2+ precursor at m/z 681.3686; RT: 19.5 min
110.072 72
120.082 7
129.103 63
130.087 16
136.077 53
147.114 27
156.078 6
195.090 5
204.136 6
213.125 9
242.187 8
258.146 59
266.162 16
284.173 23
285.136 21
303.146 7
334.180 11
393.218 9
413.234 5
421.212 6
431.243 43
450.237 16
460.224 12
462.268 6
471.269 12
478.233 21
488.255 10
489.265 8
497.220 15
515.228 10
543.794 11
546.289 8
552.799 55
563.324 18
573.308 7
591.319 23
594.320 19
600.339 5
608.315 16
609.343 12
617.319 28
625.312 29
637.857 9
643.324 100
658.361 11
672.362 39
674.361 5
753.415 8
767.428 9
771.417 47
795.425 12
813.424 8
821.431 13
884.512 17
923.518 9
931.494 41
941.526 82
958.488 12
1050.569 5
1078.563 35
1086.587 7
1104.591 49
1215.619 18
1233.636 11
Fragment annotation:
- 110.072: H immonium
- 120.082: F immonium
- 129.103: y1-H2O
- 130.087: y1-NH3
- 136.077: Y immonium
- 147.114: y1
- 242.187: internal-LK
- 258.146: b3
- 266.162: y2-H2O
- 284.173: y2
- 285.136: internal-FH
- 334.180: internal-GLY
- 393.218: a4
- 413.234: y3-H2O
- 421.212: b4
- 431.243: y3
- 450.237: a5
- 460.224: b5-H2O
- 471.269: y8++
- 478.233: b5
- 488.255: internal-KPDF
- 497.220: internal-PDFH
- 543.794: y9-H2O++
- 552.799: y9++
- 563.324: a6
- 573.308: b6-H2O
- 591.319: b6
- 600.339: y10-H2O++
- 608.315: b11++
- 609.343: y10++
- 625.312: y5-H2O
- 637.857: y11++
- 643.324: y5
- 672.362: p-H2O++
- 753.415: y6-H2O
- 771.417: y6
- 884.512: y7
- 923.518: y8-H2O
- 931.494: b9
- 941.526: y8
- 1050.569: a10
- 1078.563: b10
- 1086.587: y9-H2O
- 1104.591: y9
- 1215.619: b11
Sequence: SGLYGLKPDFHK
Estimated confidence: high
Close rivals: -
Elemental formula: C64H96N16O17
Monoisotopic mass: 1360.7139 Da
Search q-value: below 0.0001
Protein: Lon protease (lon, A0A4P6HRY7)
Measured neutral mass: 1360.723 Da
Order not fixed by the main ion series: P8-D9

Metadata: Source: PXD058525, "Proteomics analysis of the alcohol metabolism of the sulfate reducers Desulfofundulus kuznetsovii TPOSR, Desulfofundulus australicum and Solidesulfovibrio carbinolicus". Sample details: material: cells; genotype: wild type; treatment: electron donor: ethanol; dose: 20 mM; medium: sulfate basal medium with cobalt and vitamin B12; time: mid-exponential phase. Protease used: trypsin. MS2 spectra: HCD, acquired on Orbitrap Exploris 480.